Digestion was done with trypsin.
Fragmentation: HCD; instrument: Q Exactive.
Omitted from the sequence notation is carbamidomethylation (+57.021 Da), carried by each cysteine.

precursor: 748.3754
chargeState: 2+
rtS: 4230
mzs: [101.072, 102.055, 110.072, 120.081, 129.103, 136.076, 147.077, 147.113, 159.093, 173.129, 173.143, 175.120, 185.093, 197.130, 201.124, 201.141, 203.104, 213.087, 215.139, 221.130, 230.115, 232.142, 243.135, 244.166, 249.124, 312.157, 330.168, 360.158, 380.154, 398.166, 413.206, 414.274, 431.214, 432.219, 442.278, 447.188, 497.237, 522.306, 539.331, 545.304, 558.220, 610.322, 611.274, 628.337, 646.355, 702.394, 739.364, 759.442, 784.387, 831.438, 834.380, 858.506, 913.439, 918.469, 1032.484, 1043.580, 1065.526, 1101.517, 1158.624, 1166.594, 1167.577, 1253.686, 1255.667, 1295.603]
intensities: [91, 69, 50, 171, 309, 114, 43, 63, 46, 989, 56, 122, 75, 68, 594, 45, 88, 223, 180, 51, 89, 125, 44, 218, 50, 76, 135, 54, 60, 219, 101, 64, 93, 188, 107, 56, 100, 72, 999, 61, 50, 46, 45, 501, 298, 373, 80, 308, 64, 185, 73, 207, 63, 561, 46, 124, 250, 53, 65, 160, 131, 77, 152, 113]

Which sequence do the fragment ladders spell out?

Given a precursor m/z of 748.3754 and a charge of 2+, the neutral mass equals 1494.736 Da.

y ions, from the C-terminus, starting at water plus a proton (19.018):
y1 175.120: +156.102 = R
y2 232.142: +57.022 = G
y4 442.278: +210.136 = a gap that may be L/I + P (this step gives no order)
y5 539.331: +97.053 = P
y6 702.394: +163.063 = Y
y7 831.438: +129.044 = E
y8 918.469: +87.031 = S
y10 1166.594: +248.125 = a gap that may be F + T (this step gives no order)
From the end of the y ladder to the whole peptide (MH+): 329.15 = a gap of unknown composition

Stepping through the b ions from the N-terminus, beginning from a proton (1.007):
b2 201.124: +200.117 = a gap that may be L/I + S, or T + V (this step gives no order)
b3 330.168: +129.044 = E
b4 431.214: +101.046 = T

The complement of y 918.469 lies 147.07 from b 431.214: F

The steps fix (200.117 Da)ETFSEYP(210.136 Da)GR, where a mass stands for residues that they leave open.

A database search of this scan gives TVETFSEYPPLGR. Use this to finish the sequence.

TV weighs 200.116, for the gap of 200.117.
PL weighs 210.137, for the gap of 210.136.
Total: 1494.735 Da calculated, 1494.736 Da from the precursor.

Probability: 99%
Annotation:
imm. E 102.055
imm. F 120.081
imm. Y 136.076
a2 173.129
y1 175.120
b2 201.124
internal-TF-CO 221.130
y2 232.142
internal-TF 249.124
b3-H2O 312.157
b3 330.168
b4-H2O 413.206
b4 431.214
y4 442.278
y5-NH3 522.306
y5 539.331
y6 702.394
p-H2O++ 739.364
y7 831.438
y8 918.469
y10 1166.594